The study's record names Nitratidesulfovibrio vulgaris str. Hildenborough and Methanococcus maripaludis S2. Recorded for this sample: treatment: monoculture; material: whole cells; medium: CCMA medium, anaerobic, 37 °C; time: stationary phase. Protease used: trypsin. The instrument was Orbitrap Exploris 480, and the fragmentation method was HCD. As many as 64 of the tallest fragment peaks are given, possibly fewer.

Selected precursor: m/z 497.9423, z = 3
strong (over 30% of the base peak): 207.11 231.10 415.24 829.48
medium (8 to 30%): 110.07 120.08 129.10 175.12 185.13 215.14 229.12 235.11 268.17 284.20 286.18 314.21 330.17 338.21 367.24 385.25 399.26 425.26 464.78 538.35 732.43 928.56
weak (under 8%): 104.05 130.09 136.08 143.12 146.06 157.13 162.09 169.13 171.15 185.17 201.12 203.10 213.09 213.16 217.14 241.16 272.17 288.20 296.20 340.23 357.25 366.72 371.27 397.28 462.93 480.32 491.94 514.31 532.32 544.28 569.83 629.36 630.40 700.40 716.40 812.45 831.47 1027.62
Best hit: SFTEVVPGHIHLR
Est. probability: 0.99
Competing matches: none
Modifications: none | Elemental formula: C68H106N20O18 | Calculated monoisotopic mass: 1490.7994 Da | Mass error: +3.8 ppm | Explained intensity: 65% | Protein: Dihydroxy-acid dehydratase (ilvD, Q6M0F3) | Measured neutral mass: 1490.805 Da | Stretches of unproven order: S1-F2, T3-E4
Peak labels: imm H 110.07; imm F 120.08; y1+ 175.12; int. EV-CO 201.12; int. TE-CO 203.10; a2+ 207.11; int. TE-H2O 213.09; int. EV 229.12; int. TE 231.10; b2+ 235.11; y2+ 288.20; int. VVP 296.20; int. TEV 330.17; y5++ 338.21; y6++ 366.72; y7++ 415.24; y3+ 425.26; y8++ 464.78; precursor-H2O+++ 491.94; y9++ 514.31; y4+ 538.35; y10-H2O++ 569.83; y11++ 629.36; y6+ 732.43; y7-NH3+ 812.45; y7+ 829.48; y8+ 928.56; y9+ 1027.62